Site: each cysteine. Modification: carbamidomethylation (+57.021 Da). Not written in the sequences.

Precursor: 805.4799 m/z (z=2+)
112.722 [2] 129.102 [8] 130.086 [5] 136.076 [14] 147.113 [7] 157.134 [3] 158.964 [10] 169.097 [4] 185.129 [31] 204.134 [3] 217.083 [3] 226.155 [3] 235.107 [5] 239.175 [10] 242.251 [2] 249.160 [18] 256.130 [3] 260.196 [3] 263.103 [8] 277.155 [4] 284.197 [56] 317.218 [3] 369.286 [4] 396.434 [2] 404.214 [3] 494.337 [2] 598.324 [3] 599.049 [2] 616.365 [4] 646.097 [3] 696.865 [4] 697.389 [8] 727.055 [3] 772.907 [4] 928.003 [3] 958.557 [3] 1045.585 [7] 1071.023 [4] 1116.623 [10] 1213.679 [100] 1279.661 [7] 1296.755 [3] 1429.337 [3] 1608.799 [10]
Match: LAVLPASTIQVLGAEK (high)
PTMs: none; Elemental formula: C73H128N18O22; Calculated monoisotopic mass: 1608.9451 Da; Mass error: +0.1 ppm; Bond coverage: 9 of 15; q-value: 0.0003; Protein: Putative pre-mRNA processing ribonucleoprotein, snoRNA-binding domain (NVIE_017460, A0A060HHE1); Position in protein: 288-303; Precursor neutral mass: 1608.945 Da; Stretches of unproven order: L1-A2, T8-Q10, V11-L12, G13-E15
Ions assigned: 147.113 is y1+, 404.214 is y4+, 616.365 is y6+, 958.557 is y9+, 1045.585 is y10+, 1116.623 is y11+, 1213.679 is y12+, 185.129 is b2+, 284.197 is b3+, 494.337 is b5+, 129.102 is y1-H2O+, 130.086 is y1-NH3+, 157.134 is a2+, 169.097 is int. PA, 256.130 is int. PAS

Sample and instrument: Sampled organism(s): Nitrososphaera viennensis EN76. Sample conditions: strain: EN76; material: membrane fraction; medium: freshwater medium with ammonium chloride and pyruvate; setting: continuous bioreactor culture; extract: n-dodecyl-beta-D-maltoside solubilised membrane proteins, gel bands. The proteins were cleaved with trypsin. Data acquired on Q Exactive HF. Fragments with a clear isotope pattern were recalculated as singly charged ions.